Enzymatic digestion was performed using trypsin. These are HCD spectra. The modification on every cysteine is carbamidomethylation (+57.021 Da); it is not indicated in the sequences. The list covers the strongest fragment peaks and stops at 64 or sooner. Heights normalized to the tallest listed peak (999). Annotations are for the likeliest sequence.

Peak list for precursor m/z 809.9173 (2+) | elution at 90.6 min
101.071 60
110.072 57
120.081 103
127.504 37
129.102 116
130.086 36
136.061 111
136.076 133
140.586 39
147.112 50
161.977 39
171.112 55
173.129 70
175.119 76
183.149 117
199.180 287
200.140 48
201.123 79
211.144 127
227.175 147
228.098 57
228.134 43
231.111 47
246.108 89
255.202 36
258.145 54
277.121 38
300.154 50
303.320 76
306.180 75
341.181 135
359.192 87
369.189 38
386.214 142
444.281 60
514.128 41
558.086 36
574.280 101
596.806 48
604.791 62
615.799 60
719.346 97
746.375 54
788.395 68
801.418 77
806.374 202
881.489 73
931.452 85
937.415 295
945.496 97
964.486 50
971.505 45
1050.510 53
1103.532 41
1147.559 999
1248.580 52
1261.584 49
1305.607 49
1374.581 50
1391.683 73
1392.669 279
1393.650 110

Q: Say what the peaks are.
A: int(LS-CO) at 173.129; y(1) at 175.119; int(PI-CO) at 183.149; a(2) at 199.180; int(LS) at 201.123; int(PI) at 211.144; b(2) at 227.175; int(SGT-H2O) at 228.098; int(SGT) at 246.108; int(LSG) at 258.145; int(LSGT) at 359.192; y(3)-NH3 at 369.189; y(3) at 386.214; y(10)^2 at 574.280; y(11)-H2O^2 at 615.799; y(6) at 719.346; parent-NH3^2 at 801.418; y(7) at 806.374; y(8) at 937.415; y(9) at 1050.510; y(10) at 1147.559; y(12) at 1305.607; y(13) at 1392.669

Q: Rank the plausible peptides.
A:
- LLSGTPIMSTMTPNR, firm

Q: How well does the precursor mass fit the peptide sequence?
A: m/z calculated: 809.9182. Resulting error: -1.1 ppm.

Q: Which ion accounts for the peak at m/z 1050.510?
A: The peak at m/z 1050.510 is assigned to y(9), which represents the last 9 residues (IMSTMTPNR), charge 1+.

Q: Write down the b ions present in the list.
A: b2.